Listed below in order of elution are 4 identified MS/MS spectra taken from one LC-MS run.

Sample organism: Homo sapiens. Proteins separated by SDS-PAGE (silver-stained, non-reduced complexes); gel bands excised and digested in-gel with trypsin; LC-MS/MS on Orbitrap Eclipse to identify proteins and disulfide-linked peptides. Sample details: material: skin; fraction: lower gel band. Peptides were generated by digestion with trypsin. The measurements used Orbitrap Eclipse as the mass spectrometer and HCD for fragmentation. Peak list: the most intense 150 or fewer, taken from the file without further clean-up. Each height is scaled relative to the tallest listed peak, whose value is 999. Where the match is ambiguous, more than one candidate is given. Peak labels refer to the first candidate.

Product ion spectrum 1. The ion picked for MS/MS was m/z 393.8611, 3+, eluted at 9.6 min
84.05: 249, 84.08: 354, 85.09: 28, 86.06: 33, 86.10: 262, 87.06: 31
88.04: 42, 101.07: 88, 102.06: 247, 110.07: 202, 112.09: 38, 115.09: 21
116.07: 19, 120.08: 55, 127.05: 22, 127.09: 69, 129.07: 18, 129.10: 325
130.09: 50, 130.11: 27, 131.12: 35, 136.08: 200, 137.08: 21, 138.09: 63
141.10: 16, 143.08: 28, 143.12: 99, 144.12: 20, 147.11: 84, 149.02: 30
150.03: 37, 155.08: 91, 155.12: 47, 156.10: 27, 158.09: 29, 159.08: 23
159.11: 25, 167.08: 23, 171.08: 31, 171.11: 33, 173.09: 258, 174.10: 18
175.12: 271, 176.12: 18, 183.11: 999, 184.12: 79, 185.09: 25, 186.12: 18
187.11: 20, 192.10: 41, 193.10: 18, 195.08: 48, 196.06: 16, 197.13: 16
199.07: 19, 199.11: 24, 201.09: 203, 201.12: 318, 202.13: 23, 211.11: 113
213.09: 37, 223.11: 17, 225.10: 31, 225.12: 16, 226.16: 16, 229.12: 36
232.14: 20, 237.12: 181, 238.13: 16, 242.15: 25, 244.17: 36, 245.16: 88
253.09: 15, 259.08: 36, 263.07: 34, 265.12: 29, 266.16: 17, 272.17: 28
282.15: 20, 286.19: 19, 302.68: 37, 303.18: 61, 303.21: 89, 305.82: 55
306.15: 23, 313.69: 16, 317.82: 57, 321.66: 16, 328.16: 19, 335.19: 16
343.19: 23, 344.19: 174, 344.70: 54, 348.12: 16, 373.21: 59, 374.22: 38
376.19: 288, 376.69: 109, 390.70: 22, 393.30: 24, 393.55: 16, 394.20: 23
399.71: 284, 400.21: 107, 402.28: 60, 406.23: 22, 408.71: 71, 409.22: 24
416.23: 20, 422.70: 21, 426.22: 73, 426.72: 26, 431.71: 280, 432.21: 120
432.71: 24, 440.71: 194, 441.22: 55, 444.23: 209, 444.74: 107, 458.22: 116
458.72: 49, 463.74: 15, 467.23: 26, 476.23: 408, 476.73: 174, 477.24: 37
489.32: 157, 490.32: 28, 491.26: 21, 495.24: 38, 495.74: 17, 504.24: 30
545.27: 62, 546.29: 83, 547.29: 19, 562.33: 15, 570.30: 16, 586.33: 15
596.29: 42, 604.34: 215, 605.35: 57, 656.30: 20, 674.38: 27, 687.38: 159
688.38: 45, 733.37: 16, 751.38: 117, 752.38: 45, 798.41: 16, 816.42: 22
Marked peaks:
- y1, 175.12
- y2, 303.21
- y3, 402.28
- y4, 489.32
- y4(2+), 245.16
- y5, 604.34
- y5(2+), 302.68
- y6, 751.38
- y6(2+), 376.19
- y7(2+), 440.71
- y8(2+), 476.23
- y8(3+), 317.82
- b2, 229.12
- y1-NH3, 158.09
- y2-NH3, 286.19
- y5-H2O, 586.33
- y6-CH4SO, 687.38
- y6-H2O, 733.37
- y6-CH4SO(2+), 344.19
- y7-CH4SO, 816.42
- y7-CH4SO(2+), 408.71
- y7-H2O(2+), 431.71
- y8-CH4SO(2+), 444.23
- y8-H2O(2+), 467.23
- b2-H2O, 211.11
- b3-H2O, 282.15
- a1, 102.06
- a2, 201.12
- int AEM[+15.9949], 348.12
- imm(E-H2O), 84.05
- imm(K-NH3), 84.08
- imm(D), 88.04
- imm(R-NH3), 112.09
- imm(K-NH3) M+1, 85.09
- y1 M+1, 176.12
- a2 M+1, 202.13
- y6-CH4SO(2+) M+1, 344.70
- y6(2+) M+1, 376.69
- y7-CH4SO(2+) M+1, 409.22
- y7-H2O(2+) M+1, 432.21
- y7-H2O(2+) M+2, 432.71
- y7(2+) M+1, 441.22
- y8-CH4SO(2+) M+1, 444.74
- y8(2+) M+1, 476.73
- y8(2+) M+2, 477.24
- y4 M+1, 490.32
- y5 M+1, 605.35
- y6-CH4SO M+1, 688.38
- y6 M+1, 752.38
Suggested sequence: EVAEM[+15.9949]DSVKR [99%]
Formula: C47H82N14O19S
Precursor mass error: +1.1 ppm
Explained intensity: 47%

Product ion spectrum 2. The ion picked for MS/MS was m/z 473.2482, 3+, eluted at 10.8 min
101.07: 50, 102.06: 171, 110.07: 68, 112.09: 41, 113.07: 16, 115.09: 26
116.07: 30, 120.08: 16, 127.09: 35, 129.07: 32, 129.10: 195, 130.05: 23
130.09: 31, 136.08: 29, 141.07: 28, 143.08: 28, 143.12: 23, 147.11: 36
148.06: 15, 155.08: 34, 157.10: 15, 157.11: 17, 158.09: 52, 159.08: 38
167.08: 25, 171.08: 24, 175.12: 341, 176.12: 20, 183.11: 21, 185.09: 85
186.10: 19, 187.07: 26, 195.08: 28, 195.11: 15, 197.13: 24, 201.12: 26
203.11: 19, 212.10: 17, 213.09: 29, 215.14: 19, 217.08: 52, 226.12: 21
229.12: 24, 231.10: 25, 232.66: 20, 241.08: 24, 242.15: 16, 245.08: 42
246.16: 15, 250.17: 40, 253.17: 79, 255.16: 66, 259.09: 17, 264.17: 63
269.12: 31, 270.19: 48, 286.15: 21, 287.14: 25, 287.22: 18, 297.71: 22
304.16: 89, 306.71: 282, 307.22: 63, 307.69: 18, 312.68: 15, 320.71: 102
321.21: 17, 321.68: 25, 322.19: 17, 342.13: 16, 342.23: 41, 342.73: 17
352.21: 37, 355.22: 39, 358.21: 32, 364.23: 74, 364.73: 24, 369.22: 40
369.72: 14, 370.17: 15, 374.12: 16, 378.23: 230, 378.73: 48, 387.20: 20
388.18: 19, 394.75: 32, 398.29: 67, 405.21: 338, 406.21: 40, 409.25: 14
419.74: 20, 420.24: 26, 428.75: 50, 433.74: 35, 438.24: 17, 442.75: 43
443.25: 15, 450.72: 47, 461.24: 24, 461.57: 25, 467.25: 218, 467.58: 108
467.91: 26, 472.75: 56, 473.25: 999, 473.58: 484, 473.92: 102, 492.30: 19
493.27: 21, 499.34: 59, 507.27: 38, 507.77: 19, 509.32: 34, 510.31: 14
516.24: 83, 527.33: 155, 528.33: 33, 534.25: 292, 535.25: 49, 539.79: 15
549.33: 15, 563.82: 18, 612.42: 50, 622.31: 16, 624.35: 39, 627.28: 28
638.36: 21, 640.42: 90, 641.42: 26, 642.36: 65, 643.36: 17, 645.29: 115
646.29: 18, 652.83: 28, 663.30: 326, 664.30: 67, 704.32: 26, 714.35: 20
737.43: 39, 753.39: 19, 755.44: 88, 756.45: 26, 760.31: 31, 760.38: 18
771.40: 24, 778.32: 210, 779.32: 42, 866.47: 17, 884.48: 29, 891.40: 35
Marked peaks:
- y1, 175.12
- y2, 304.16
- y3, 405.21
- y3(2+), 203.11
- y4, 534.25
- y5, 663.30
- y6, 778.32
- y7, 891.40
- y10(2+), 652.83
- b2, 270.19
- b3, 398.29
- b4, 527.33
- b4(2+), 264.17
- b5, 640.42
- b5(2+), 320.71
- b6, 755.44
- b6(2+), 378.23
- b7, 884.48
- b7(2+), 442.75
- b8(2+), 507.27
- b10(2+), 622.31
- y1-H2O, 157.11
- y1-NH3, 158.09
- y2-H2O, 286.15
- y2-NH3, 287.14
- y3-H2O, 387.20
- y3-NH3, 388.18
- y4-H2O, 516.24
- y5-H2O, 645.29
- y6-H2O, 760.31
- b2-NH3, 253.17
- b2-NH3(2+), 127.09
- b4-H2O, 509.32
- b4-NH3, 510.31
- b4-H2O(2+), 255.16
- b6-H2O, 737.43
- b6-H2O(2+), 369.22
- b7-H2O, 866.47
- b7-H2O(2+), 433.74
- a4, 499.34
- a5, 612.42
- precursor-H2O(3+), 467.25
- precursor(3+), 473.25
- int LD-CO, 201.12
- int ET-H2O, 213.09
- int DE-CO, 217.08
- int LD, 229.12
- int ET, 231.10
- int EE-H2O, 241.08
- int DE, 245.08
- int EE, 259.09
- int DEE, 374.12
- imm(E), 102.06
- imm(R-NH3), 112.09
- y1 M+1, 176.12
- b5(2+) M+1, 321.21
- b6-H2O(2+) M+1, 369.72
- b6(2+) M+1, 378.73
- y3 M+1, 406.21
- b7(2+) M+1, 443.25
- precursor-H2O(3+) M+1, 467.58
- precursor-H2O(3+) M+2, 467.91
- precursor(3+) M+1, 473.58
- precursor(3+) M+2, 473.92
- b8(2+) M+1, 507.77
- b4 M+1, 528.33
- y4 M+1, 535.25
- b5 M+1, 641.42
- y5-H2O M+1, 646.29
- y5 M+1, 664.30
- b6 M+1, 756.45
- y6 M+1, 779.32
Suggested sequence: IRKELDEETER [99%]
Formula: C58H100N18O23
Precursor mass error: +1.3 ppm
Explained intensity: 71%

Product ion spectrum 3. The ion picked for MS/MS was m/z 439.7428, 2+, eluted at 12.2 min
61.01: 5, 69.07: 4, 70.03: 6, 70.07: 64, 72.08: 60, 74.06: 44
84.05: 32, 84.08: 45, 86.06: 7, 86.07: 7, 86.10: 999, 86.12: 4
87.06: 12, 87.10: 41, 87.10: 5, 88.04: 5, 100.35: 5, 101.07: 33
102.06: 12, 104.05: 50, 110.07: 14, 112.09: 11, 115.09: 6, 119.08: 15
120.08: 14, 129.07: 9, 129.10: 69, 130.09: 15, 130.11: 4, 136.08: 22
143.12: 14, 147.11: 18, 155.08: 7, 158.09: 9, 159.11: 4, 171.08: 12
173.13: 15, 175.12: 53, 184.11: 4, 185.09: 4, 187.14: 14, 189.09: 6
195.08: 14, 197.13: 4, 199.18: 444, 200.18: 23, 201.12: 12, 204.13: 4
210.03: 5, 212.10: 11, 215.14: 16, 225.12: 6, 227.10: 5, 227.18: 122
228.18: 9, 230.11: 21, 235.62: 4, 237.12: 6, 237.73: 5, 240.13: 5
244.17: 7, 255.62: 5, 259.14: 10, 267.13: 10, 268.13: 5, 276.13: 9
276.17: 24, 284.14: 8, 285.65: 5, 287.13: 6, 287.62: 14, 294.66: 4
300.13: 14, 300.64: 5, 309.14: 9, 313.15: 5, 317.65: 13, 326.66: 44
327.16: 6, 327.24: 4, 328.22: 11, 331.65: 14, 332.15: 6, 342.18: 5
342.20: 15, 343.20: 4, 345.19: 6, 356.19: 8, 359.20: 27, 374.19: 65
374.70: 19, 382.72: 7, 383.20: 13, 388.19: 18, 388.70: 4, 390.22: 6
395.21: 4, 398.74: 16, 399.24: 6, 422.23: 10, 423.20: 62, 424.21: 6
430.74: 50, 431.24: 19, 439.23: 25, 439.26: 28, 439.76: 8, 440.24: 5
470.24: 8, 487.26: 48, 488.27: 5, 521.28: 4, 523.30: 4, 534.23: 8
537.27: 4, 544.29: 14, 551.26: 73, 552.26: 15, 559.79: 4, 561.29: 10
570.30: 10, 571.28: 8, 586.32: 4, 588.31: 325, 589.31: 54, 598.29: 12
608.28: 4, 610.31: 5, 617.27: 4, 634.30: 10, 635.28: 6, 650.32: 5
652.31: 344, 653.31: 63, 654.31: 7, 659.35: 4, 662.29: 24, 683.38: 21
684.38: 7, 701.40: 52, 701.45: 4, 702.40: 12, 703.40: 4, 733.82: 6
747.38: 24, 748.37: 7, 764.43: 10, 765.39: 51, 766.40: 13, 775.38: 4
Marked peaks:
- y1, 175.12
- y2, 276.17
- y3, 423.20
- y4, 551.26
- y4(2+), 276.13
- y5, 652.31
- y5(2+), 326.66
- y6, 765.39
- y6(2+), 383.20
- b2, 227.18
- b3, 328.22
- y1-NH3, 158.09
- y2-NH3, 259.14
- y3-CH4SO, 359.20
- y4-CH4SO, 487.26
- y4-NH3, 534.23
- y4-H2O(2+), 267.13
- y5-CH4SO, 588.31
- y5-H2O, 634.30
- y5-NH3, 635.28
- y5-CH4SO(2+), 294.66
- y5-H2O(2+), 317.65
- y6-CH4SO, 701.40
- y6-H2O, 747.38
- y6-H2O(2+), 374.19
- a2, 199.18
- precursor-H2O(2+), 430.74
- int LT-CO, 187.14
- int LT-H2O, 197.13
- int TQ-H2O, 212.10
- int LT, 215.14
- int TQ, 230.11
- int LTQ, 343.20
- imm(T), 74.06
- imm(Q-NH3), 84.05
- imm(L/I), 86.10
- imm(Q), 101.07
- imm(M), 104.05
- imm(R-NH3), 112.09
- imm(L/I) M+1, 87.10
- a2 M+1, 200.18
- b2 M+1, 228.18
- y5(2+) M+1, 327.16
- y6-H2O(2+) M+1, 374.70
- y3 M+1, 424.21
- precursor-H2O(2+) M+1, 431.24
- y4-CH4SO M+1, 488.27
- y4 M+1, 552.26
- y5-CH4SO M+1, 589.31
- y5 M+1, 653.31
- y5 M+2, 654.31
- y6-CH4SO M+1, 702.40
- y6-CH4SO M+2, 703.40
- y6 M+1, 766.40
Suggested sequence: LLTQM[+15.9949]TR [99%]
Formula: C36H67N11O12S
Precursor mass error: +2.2 ppm
Explained intensity: 77%

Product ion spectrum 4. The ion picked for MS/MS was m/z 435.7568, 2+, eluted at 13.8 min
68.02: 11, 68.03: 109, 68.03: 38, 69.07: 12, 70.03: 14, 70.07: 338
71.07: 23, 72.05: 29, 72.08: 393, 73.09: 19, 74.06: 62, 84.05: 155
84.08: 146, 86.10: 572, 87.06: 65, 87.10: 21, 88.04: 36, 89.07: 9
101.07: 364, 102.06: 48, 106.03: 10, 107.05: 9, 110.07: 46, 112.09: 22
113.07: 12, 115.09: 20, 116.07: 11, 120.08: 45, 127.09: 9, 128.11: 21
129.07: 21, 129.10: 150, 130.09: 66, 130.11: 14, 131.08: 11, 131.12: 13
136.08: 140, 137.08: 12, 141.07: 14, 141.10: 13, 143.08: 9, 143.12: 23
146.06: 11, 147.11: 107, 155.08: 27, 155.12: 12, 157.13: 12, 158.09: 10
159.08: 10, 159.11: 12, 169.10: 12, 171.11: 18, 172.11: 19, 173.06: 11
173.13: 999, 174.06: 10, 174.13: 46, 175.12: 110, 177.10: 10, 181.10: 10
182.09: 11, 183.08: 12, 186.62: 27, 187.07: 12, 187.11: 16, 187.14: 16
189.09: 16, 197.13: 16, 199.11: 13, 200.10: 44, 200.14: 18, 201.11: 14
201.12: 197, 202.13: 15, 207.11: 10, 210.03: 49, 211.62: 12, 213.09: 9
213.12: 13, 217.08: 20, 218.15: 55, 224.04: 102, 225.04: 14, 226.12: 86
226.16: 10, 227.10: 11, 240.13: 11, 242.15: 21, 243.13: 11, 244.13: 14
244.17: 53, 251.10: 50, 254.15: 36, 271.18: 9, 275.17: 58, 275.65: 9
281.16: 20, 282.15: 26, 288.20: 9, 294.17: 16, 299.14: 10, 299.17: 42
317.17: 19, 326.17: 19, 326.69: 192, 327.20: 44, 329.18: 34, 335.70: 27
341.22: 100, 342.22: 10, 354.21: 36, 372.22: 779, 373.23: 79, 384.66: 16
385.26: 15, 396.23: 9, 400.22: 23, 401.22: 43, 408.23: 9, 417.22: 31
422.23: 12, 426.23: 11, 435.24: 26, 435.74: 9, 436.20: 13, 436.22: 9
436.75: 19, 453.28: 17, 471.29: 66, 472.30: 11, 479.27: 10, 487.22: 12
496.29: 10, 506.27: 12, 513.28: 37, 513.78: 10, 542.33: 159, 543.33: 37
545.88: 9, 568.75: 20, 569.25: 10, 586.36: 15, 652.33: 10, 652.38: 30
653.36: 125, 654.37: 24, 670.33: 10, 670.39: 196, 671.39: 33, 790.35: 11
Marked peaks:
- y1, 147.11
- y2, 218.15
- y3, 275.17
- y4, 372.22
- y4(2+), 186.62
- y5, 471.29
- y6, 542.33
- y7, 670.39
- y7(2+), 335.70
- b2, 201.12
- b3, 329.18
- b4, 400.22
- b7, 653.36
- y1-H2O, 129.10
- y1-NH3, 130.09
- y2-H2O, 200.14
- y4-H2O, 354.21
- a2, 173.13
- int PG-CO, 127.09
- int GA, 129.07
- int AV-CO, 143.12
- int PG, 155.08
- int AV, 171.11
- int QA-CO, 172.11
- int VP, 197.13
- int QA, 200.10
- int PGA, 226.12
- int LQ, 242.15
- int VPG, 254.15
- int QAV, 299.17
- int QAVP, 396.23
- imm(P), 70.07
- imm(V), 72.08
- imm(Q-NH3), 84.05
- imm(K-NH3), 84.08
- imm(L/I), 86.10
- imm(Q), 101.07
- imm(P) M+1, 71.07
- imm(V) M+1, 73.09
- imm(L/I) M+1, 87.10
- y1-H2O M+1, 130.11
- a2 M+1, 174.13
- b2 M+1, 202.13
- y4 M+1, 373.23
- y5 M+1, 472.30
- y6 M+1, 543.33
- b7 M+1, 654.37
- y7 M+1, 671.39
Suggested sequence: SLQAVPGAK [99%]
Formula: C38H67N11O12
Precursor mass error: +2.3 ppm
Explained intensity: 70%